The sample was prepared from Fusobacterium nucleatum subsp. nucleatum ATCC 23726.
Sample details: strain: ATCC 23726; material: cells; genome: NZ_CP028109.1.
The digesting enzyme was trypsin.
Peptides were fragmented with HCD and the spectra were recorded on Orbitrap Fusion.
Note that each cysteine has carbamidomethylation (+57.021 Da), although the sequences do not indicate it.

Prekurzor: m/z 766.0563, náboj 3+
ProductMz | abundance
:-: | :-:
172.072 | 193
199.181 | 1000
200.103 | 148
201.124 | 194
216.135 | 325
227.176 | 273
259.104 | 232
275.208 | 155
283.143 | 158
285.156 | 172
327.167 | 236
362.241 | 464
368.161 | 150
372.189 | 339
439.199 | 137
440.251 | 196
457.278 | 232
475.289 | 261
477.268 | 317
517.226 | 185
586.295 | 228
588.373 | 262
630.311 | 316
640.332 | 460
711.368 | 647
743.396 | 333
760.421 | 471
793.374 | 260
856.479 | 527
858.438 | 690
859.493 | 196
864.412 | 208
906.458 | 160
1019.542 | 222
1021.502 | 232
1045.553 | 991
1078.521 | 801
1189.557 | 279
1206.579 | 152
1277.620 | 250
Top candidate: IIGDKTDLYAQGYFAYDSKK (firm)
Formula: C106H158N24O33
Calculated monoisotopic mass: 2295.1423 Da
Error: +2.1 ppm
Intensity explained: 60%
Backbone bonds with an ion: 13 of 19
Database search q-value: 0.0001
Protein match: Pyruvate synthase (nifJ, D5RDA3)
Protein positions: 441-460
Observed mass: 2295.147 Da
Annotation: a2 = 199.181 | int. AQ = 200.103 | int. SK = 216.135 | b2 = 227.176 | y2 = 275.208 | y3 = 362.241 | int. GYF = 368.161 | int. GYFA = 439.199 | y4 = 477.268 | y11-H2O^2 = 630.311 | y5 = 640.332 | y6 = 711.368 | b7 = 743.396 | b8 = 856.479 | y7 = 858.438 | b9 = 1019.542 | y8 = 1021.502 | y9 = 1078.521 | y10-NH3 = 1189.557 | y10 = 1206.579 | y11 = 1277.620
Likely interfering peptide: LSNGIGEVGDINTLK (2+), giving b2 = 201.124 | b4 = 372.189 | y4 = 475.289 | y5 = 588.373 | y7 = 760.421 | y8 = 859.493 | y10 = 1045.553